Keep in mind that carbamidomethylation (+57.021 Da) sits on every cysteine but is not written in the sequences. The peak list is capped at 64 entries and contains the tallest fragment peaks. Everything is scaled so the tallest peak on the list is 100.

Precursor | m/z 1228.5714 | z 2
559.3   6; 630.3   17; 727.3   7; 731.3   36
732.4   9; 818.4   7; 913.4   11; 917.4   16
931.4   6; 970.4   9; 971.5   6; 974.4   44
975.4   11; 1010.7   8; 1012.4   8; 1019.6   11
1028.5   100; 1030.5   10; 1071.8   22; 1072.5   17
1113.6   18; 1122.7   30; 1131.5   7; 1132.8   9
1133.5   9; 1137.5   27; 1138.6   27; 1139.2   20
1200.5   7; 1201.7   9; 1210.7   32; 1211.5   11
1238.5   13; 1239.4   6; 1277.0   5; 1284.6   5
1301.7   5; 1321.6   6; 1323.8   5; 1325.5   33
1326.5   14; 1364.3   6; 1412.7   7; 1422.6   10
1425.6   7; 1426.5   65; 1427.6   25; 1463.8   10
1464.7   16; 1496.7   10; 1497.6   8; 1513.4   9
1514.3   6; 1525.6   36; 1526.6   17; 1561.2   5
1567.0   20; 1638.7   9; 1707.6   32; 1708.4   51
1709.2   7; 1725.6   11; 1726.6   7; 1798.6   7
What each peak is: {"y4": 559.3, "y5": 630.3, "y6": 731.3, "y6 isotope": 732.4, "b7": 818.4, "b8-H2O": 913.4, "y7": 917.4, "b8": 931.4, "y8": 974.4, "y8 isotope": 975.4, "b9-H2O": 1012.4, "y17-H2O++": 1019.6, "y17++": 1028.5, "b9": 1030.5, "b10-H2O": 1113.6, "y19++": 1122.7, "b10": 1131.5, "y9": 1137.5, "b11-H2O": 1200.5, "y10": 1238.5, "y10 isotope": 1239.4, "b12-H2O": 1301.7, "y11": 1325.5, "y11 isotope": 1326.5, "y12": 1426.5, "y12 isotope": 1427.6, "b13-H2O": 1464.7, "y13": 1525.6, "y13 isotope": 1526.6, "y14": 1638.7, "b15": 1725.6, "b15 isotope": 1726.6}
Putative peptide: LVTSPCCIVTSTYGWTANMER[Label:13C(6)15N(4)]
Chance of being right: 0.99
Mods: a heavy SILAC label on R21 | Calculated monoisotopic mass: 2455.1210 Da | Mass error: +3.0 ppm | Bonds covered: 13 of 20 | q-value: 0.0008 | Residues the ladder does not order: L1-V2, T3-S4, P5-C7, N18-R21

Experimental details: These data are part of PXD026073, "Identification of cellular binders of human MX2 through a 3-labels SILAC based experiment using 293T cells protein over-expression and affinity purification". Material from Homo sapiens was analysed. SILAC-labelled 293T cells transfected with tagged constructs; streptavidin affinity purification; pooled samples on SDS-PAGE, in-gel trypsin digestion; nanoLC C18 reversed phase, Orbitrap Velos Pro, data-dependent Top20 CID. The sample: strain: 293T; material: cell lysate; extract: streptavidin affinity purification. Protease for the digest: trypsin. Analysis was carried out on LTQ Orbitrap Velos. The fragment scans are low resolution (about ±0.5 m/z).